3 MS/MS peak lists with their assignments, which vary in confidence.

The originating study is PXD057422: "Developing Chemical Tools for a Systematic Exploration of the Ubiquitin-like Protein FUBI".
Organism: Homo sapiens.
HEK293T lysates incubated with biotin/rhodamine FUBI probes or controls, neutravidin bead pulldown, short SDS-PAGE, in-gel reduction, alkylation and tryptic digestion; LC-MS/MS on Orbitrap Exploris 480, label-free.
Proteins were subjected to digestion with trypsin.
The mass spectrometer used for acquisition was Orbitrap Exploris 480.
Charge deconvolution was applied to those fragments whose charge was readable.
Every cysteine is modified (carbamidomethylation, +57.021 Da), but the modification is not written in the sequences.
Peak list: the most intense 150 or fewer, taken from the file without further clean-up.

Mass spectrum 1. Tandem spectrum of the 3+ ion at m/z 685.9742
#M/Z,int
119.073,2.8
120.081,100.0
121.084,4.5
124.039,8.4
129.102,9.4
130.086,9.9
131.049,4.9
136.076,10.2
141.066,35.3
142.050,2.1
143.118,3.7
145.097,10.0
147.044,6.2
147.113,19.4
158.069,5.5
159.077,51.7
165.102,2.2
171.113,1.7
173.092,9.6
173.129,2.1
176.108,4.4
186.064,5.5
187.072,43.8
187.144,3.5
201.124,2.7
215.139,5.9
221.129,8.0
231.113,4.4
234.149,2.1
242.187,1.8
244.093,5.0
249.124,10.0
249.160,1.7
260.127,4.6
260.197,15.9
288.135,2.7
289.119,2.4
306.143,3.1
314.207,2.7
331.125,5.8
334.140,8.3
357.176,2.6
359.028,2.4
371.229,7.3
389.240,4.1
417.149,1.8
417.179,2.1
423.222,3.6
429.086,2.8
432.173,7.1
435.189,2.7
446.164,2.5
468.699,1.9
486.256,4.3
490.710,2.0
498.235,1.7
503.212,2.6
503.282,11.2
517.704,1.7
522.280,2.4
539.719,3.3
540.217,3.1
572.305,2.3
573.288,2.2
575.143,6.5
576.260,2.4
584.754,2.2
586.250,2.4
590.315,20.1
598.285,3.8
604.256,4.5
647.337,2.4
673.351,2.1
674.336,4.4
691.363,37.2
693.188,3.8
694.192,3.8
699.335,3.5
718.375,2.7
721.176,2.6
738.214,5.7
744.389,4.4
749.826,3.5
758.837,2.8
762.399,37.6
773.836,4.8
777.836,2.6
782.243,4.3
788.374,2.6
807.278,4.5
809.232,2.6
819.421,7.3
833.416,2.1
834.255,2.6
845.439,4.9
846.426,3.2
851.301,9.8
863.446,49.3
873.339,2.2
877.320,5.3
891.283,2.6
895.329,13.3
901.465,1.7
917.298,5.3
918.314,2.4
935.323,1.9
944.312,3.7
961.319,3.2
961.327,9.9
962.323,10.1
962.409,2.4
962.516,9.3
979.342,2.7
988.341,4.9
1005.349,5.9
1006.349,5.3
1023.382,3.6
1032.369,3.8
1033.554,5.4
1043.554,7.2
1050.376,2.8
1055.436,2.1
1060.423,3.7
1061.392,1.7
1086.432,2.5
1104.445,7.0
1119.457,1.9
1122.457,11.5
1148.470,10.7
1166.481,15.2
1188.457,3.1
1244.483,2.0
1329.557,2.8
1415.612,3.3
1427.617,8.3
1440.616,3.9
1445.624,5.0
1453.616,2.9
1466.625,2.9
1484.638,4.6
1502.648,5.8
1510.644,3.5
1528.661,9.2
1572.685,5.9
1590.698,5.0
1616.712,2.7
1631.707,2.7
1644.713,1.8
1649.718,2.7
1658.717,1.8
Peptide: no confident match

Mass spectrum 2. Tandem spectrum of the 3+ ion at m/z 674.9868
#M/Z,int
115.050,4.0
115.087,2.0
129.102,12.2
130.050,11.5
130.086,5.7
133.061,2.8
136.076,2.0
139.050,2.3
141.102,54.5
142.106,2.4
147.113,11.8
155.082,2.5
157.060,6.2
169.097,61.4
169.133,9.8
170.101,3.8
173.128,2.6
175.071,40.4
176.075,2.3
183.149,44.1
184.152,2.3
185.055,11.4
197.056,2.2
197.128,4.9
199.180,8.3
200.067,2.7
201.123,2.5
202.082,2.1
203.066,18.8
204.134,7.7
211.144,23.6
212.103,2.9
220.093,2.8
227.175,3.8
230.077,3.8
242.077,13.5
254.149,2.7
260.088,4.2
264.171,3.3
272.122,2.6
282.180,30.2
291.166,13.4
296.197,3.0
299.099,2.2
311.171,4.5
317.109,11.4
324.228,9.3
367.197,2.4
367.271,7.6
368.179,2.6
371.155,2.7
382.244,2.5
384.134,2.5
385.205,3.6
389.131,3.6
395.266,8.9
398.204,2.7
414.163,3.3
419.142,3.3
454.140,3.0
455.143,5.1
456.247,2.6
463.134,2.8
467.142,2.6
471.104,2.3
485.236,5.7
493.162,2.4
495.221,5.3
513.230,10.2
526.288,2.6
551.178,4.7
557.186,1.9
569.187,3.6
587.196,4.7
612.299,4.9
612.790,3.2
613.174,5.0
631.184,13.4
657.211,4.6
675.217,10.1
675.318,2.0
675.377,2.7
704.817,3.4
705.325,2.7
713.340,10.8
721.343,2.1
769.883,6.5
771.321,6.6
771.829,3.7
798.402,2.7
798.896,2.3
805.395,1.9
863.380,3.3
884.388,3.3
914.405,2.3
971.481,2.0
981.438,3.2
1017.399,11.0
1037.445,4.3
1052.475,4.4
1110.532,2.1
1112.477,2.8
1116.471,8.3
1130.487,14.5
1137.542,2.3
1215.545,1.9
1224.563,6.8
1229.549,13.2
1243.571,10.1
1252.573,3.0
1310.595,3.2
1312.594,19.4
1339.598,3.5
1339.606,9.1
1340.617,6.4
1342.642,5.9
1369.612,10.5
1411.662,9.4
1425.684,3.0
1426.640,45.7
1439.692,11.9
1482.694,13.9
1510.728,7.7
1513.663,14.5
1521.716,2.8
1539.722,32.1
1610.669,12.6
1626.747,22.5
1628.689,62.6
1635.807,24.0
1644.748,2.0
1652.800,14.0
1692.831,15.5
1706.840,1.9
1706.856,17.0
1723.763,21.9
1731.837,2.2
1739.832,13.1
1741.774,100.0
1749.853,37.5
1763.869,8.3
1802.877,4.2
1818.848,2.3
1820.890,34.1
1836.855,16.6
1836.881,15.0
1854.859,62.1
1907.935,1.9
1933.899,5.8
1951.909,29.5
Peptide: no peptide assigned

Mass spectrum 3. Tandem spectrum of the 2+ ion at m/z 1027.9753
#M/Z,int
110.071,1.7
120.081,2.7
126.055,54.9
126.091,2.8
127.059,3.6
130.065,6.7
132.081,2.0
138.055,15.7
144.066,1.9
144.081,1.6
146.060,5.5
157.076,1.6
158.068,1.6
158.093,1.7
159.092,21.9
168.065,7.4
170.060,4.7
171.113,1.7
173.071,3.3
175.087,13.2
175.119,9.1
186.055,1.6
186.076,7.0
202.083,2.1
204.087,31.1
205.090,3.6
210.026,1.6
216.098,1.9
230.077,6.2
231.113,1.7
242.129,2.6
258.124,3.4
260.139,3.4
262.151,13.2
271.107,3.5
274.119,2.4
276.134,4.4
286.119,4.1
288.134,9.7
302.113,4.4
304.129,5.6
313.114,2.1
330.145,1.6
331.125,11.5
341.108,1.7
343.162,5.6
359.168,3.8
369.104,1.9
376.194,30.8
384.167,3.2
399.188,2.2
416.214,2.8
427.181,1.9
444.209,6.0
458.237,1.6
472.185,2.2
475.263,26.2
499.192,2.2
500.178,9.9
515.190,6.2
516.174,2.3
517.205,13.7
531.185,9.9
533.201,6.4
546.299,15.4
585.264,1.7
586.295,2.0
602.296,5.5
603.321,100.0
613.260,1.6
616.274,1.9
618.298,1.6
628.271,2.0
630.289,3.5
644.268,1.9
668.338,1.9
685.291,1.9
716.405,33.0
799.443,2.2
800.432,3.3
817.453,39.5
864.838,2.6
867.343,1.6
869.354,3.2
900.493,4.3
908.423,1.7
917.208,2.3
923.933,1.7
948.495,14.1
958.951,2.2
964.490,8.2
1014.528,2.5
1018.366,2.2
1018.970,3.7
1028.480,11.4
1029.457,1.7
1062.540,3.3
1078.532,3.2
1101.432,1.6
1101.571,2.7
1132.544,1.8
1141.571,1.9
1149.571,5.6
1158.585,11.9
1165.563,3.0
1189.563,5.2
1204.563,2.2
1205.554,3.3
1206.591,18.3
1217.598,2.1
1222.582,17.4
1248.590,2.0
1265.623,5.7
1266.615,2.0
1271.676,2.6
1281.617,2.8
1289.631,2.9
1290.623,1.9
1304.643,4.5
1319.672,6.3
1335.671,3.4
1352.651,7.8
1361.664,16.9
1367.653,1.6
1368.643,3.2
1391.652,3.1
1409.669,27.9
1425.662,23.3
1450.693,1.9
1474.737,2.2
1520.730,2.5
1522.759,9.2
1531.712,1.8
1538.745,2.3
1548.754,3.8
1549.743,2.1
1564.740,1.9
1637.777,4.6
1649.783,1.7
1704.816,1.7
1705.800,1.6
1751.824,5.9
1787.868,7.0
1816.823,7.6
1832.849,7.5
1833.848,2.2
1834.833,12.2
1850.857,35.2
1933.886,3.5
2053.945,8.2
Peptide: W(+15.99)TNDLGS(+203.08)NMTIGAVNSR, probability 50%; or WTNDLGS(+203.08)NM(+15.99)TIGAVNSR, probability 25%; or WTNDLGSN(+203.08)M(+15.99)TIGAVNSR, probability 15%
The peaks do not settle the modification site.
Ion assignments, taking the likeliest candidate:
* 158.093 = y1-NH3
* 159.092 = immonium W
* 171.113 = internal-LG
* 175.087 = a1
* 175.119 = y1
* 202.083 = internal-NS
* 216.098 = internal-TN
* 230.077 = internal-ND
* 262.151 = y2
* 276.134 = a2
* 286.119 = b2-H2O
* 304.129 = b2
* 313.114 = internal-TND-H2O
* 331.125 = internal-TND
* 343.162 = internal-NDL
* 359.168 = y3-NH3
* 376.194 = y3
* 444.209 = internal-TNDL
* 458.237 = y4-NH3
* 475.263 = y4
* 515.190 = b4-H2O
* 516.174 = b4-NH3
* 533.201 = b4
* 546.299 = y5
* 586.295 = y6-NH3
* 603.321 = y6
* 628.271 = b5-H2O
* 685.291 = b6-H2O
* 716.405 = y7
* 799.443 = y8-H2O
* 800.432 = y8-NH3
* 817.453 = y8
* 948.495 = y9
* 1018.970 = precursor-H2O(2+)
* 1062.540 = y10
* 1352.651 = y11
* 1391.652 = y12-H2O
* 1409.669 = y12
* 1522.759 = y13
* 1637.777 = y14
* 1751.824 = y15